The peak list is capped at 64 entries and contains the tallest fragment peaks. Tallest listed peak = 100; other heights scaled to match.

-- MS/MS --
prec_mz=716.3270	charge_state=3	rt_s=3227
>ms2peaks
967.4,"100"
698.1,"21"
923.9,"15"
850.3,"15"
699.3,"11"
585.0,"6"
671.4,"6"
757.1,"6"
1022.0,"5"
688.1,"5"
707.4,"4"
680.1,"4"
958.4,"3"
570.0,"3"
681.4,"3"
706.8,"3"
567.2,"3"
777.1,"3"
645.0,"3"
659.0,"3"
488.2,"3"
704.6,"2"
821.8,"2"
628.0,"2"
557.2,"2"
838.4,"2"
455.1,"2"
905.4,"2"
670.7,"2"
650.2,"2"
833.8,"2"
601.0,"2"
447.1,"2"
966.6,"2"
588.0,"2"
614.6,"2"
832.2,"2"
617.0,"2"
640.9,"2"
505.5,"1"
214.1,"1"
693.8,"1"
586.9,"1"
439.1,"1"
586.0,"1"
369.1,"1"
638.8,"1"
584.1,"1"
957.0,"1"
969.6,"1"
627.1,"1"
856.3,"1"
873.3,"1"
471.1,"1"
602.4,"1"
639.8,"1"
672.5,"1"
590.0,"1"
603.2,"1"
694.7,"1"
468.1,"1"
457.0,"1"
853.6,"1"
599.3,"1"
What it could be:
1) NVSFGEGDYREPIEDTYR - 0.99
Molecular formula: C93H135N25O34 | Calculated mass: 2145.9603 Da | Error: -0.5 ppm | Intensity explained: 49% | Observed mass: 2145.959 Da | Order taken from the database: N1-V2, E6-D8, Y9-R18
Ions assigned:
488.2 b5-NH3
671.4 y10 2+
821.8 y13 2+
850.3 y14 2+
923.9 y15 2+
967.4 y16 2+

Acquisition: Protein digestion was performed with trypsin. The instrument in this experiment was Orbitrap Fusion Lumos; ions were fragmented by CID. MS2 resolution: low (0.5 m/z tolerance).